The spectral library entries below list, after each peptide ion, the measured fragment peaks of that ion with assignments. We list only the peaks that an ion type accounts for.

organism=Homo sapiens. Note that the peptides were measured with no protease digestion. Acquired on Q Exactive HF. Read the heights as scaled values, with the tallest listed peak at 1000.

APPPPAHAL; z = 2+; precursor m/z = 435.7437
702.395; 1000 y7
70.066; 911 imm P
141.103; 898 a2
799.445; 605 y8
605.342; 597 y6
169.098; 530 b2
86.097; 297 imm L/I
508.289; 145 y5
500.261; 92 internal PPPAH
597.316; 87 internal PPPPAH
668.352; 81 b7
110.072; 71 imm H
340.199; 70 y3
363.203; 66 b4
195.113; 63 internal PP
132.102; 62 y1
571.300; 55 internal PPPAHA
266.151; 49 b3
403.210; 37 internal PPAH
474.246; 35 internal PPAHA
Confidence: near certain, 99%

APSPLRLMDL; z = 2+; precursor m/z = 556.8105
857.493; 1000 y7
944.526; 583 y8
1041.569; 241 y9
141.103; 222 a2
169.098; 198 b2
726.397; 165 internal PLRLMD
185.093; 134 internal PS
86.097; 128 imm L/I
760.443; 88 y6
247.129; 88 y2
256.130; 84 b3
157.098; 83 internal PS-28
132.102; 74 y1
926.511; 67 y8-18
981.519; 45 b9
866.493; 44 b8
647.353; 33 y5
167.082; 17 internal PS-18
838.494; 13 a8
229.118; 11 y2-18
Confidence: near certain, 99%